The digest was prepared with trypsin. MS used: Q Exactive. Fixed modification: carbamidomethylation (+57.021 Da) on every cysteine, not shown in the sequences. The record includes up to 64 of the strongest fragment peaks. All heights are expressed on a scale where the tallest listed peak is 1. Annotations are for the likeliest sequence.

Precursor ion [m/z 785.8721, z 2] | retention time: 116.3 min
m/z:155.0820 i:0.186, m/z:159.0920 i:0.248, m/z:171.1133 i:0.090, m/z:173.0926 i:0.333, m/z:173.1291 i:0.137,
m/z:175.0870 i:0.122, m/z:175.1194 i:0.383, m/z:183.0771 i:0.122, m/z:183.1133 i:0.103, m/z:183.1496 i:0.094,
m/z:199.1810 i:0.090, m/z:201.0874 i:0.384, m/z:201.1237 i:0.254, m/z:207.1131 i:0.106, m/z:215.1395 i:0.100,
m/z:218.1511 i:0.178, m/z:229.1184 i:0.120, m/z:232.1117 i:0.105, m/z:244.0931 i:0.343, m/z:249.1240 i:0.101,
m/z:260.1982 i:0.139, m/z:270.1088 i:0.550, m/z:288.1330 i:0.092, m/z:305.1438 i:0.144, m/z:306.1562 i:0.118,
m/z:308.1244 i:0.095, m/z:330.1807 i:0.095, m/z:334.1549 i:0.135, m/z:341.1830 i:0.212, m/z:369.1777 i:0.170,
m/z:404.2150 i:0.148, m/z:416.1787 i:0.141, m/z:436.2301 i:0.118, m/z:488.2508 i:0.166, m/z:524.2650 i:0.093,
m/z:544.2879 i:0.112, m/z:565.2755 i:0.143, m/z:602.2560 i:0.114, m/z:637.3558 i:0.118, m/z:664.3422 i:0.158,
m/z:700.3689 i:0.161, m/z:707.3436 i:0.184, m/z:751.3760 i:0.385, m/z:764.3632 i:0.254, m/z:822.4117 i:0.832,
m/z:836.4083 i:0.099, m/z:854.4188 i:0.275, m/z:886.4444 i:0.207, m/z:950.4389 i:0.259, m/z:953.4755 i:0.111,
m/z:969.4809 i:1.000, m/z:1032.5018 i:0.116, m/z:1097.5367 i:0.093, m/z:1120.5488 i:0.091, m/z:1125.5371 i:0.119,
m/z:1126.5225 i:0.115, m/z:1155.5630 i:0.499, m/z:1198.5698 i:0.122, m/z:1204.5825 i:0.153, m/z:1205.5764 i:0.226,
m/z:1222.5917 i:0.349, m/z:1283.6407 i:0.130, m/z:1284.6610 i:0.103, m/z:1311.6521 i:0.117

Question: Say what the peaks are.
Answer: 155.08 -> b2-H2O, 159.09 -> immonium W, 173.09 -> b2, 175.12 -> y1, 201.12 -> internal-VE-CO, 229.12 -> internal-VE, 244.09 -> internal-DQ, 270.11 -> b3-H2O, 334.15 -> internal-WF, 416.18 -> b4, 436.23 -> y3, 565.28 -> y4, 602.26 -> b5, 664.34 -> y5, 751.38 -> y6, 822.41 -> y7, 969.48 -> y8, 1155.56 -> y9

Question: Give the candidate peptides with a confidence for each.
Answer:
- ATDQWFASVENFR (0.99)

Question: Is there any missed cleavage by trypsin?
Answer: It has none.

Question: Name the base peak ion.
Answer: Ion: y8. m/z: 969.4809. Corresponds to the last 8 residues (FASVENFR), charge 1+.

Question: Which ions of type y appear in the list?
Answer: y1, y3, y4, y5, y6, y7, y8 and y9.

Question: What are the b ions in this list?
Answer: b2, b4 and b5.